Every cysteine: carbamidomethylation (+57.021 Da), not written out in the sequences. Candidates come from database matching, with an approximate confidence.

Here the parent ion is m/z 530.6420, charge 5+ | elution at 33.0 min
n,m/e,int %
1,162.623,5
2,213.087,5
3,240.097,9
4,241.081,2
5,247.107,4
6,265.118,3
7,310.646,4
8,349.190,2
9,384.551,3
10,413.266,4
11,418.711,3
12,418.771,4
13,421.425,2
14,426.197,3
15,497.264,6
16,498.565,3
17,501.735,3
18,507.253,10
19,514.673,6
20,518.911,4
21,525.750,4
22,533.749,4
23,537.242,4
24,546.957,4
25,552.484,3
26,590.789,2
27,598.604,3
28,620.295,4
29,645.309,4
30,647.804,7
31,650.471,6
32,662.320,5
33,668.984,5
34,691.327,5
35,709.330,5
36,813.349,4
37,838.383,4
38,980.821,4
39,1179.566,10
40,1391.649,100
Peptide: KMNYTAEQEYPDLSQHNNHMAK, 90%
Molecular formula: C112H169N33O38S2 | Calculated mass: 2648.1748 Da | Precursor mass error: -0.4 ppm | Cleavages seen: 10 of 21 | Source protein: creatine kinase (ckbb, A0A6P6RNX1) | Location: 11-32 | Measured neutral mass: 2648.174 Da | Residues whose order the peaks leave open: K1-Y4, T5-A6, Q8-E9, S14-Q15, H16-H19, M20-K22
Peak labels: 213.087 -> internal PD | 247.107 -> internal YT-H2O | 265.118 -> internal YT | 310.646 -> b5-H2O 2+ | 349.190 -> y3 | 426.197 -> y7 2+ | 518.911 -> y13 3+ | 533.749 -> y9 2+ | 537.242 -> b4 | 620.295 -> b5-H2O | 647.804 -> y11 2+ | 691.327 -> b6-H2O | 709.330 -> b6 | 838.383 -> b7 | 1179.566 -> y10 | 1391.649 -> y12

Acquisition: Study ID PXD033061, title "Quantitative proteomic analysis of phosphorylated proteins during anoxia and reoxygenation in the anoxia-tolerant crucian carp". organism=Carassius carassius. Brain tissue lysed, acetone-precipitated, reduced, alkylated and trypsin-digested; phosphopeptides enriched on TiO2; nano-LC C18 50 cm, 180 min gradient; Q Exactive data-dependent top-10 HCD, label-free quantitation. Sample conditions: material: brain; extract: phosphopeptides (TiO2 enrichment). The proteins underwent trypsin digestion. The measurements were made on Q Exactive.